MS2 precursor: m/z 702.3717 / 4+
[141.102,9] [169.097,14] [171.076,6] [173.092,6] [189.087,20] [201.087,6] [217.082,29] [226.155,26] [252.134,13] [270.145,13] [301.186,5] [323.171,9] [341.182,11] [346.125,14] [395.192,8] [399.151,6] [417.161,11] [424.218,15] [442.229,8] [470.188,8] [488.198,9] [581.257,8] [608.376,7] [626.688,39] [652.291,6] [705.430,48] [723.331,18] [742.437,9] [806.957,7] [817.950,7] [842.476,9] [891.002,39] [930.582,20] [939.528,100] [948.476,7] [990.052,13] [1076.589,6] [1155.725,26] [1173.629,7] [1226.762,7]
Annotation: 301.186 y(3) | 608.376 y(6) | 705.430 y(7) | 930.582 y(9) | 1155.725 y(11) | 1226.762 y(12) | 742.437 y(15)^2+ | 806.957 y(16)^2+ | 842.476 y(17)^2+ | 891.002 y(18)^2+ | 939.528 y(19)^2+ | 626.688 y(19)^3+ | 990.052 y(20)^2+ | 217.082 b(2) | 346.125 b(3) | 417.161 b(4) | 488.198 b(5) | 226.155 y(2)-H2O | 399.151 b(4)-H2O | 470.188 b(5)-H2O | 189.087 a(2) | 141.102 int(AP-CO) | 169.097 int(AP) | 173.092 int(AT) | 201.087 int(EA) | 252.134 int(PAT-H2O) | 270.145 int(PAT) | 341.182 int(APAT) | 395.192 int(PPAE) | 442.229 int(PATAT) | 581.257 int(PPAEGE)
Proposed peptide: SEEAAPATATPPAEGEAAPKPKPPPIGPK (99%)
PTMs: none
Formula: C125H200N32O41
Matched intensity: 87%
Backbone bonds with an ion: 16 of 28
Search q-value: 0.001
From protein: Uncharacterized protein (KK1_035728, A0A151RJW2)
Residues: 49-77
Organism: Cajanus cajan
Precursor neutral mass: 2805.458 Da
Peptide ends: one end was not made by the enzyme

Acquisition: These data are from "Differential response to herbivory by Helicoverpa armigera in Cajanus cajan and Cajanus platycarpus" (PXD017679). The sample material stems from Cajanus cajan. Recorded for this sample: material: leaf. Cleavage enzyme: trypsin. The peptides were measured on Q Exactive HF.